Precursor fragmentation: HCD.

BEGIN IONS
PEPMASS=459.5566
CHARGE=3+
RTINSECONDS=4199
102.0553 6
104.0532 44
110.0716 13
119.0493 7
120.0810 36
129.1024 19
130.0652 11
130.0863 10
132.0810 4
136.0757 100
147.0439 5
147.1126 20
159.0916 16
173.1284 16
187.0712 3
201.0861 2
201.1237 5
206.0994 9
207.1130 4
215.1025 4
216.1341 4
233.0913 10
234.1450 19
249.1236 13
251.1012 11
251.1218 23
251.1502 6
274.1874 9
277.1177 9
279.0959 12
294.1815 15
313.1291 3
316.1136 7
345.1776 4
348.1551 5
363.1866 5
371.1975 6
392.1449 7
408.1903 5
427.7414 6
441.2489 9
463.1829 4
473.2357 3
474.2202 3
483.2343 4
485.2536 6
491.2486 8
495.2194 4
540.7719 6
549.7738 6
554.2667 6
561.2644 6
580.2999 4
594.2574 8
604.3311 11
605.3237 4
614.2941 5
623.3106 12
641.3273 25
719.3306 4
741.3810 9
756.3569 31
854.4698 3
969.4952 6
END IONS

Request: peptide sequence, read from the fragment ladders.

The precursor's neutral mass is 1375.648 Da, given m/z 459.5566 and charge 3+.

Beginning at water plus a proton (19.018), read the y ions from the C-terminus:
y1 147.1126: +128.0948 = K
y2 234.1450: +87.0324 = S
y3 363.1866: +129.0416 = E
y4 491.2486: +128.0620 = Q
y5 604.3311: +113.0825 = L/I
y6 741.3810: +137.0499 = H
y7 854.4698: +113.0888 = L/I
y8 969.4952: +115.0254 = D
Mass difference, last y ion to MH+: 407.16 = an unassigned stretch

Sequence with mass gaps: [gap 407.16]DLHLQESK. L stands for leucine or isoleucine, which have the same mass.

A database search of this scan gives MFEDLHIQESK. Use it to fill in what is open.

MFE weighs 407.151, for the gap of 407.16.
The whole peptide comes to 1375.644 Da, against 1375.648 measured.

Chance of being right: 99%
What each peak is:
- immonium M, 104.0532
- immonium F, 120.0810
- a2, 251.1218
- y1, 147.1126
- y1-H2O, 129.1024
- y2, 234.1450
- immonium H, 110.0716
- y10^2+, 623.3106
- y5, 604.3311
- y1-NH3, 130.0863
- y6, 741.3810
- y4, 491.2486
- internal FED, 392.1449
- y7^2+, 427.7414
- y9^2+, 549.7738
- y6^2+, 371.1975
- y9-H2O^2+, 540.7719
- immonium E, 102.0553
- y8, 969.4952
- y8^2+, 485.2536
- y3, 363.1866
- y10-H2O^2+, 614.2941
- y3-H2O, 345.1776
- y2-H2O, 216.1341
- internal EDLH, 495.2194
- y4-NH3, 474.2202
- y7, 854.4698
- y4-H2O, 473.2357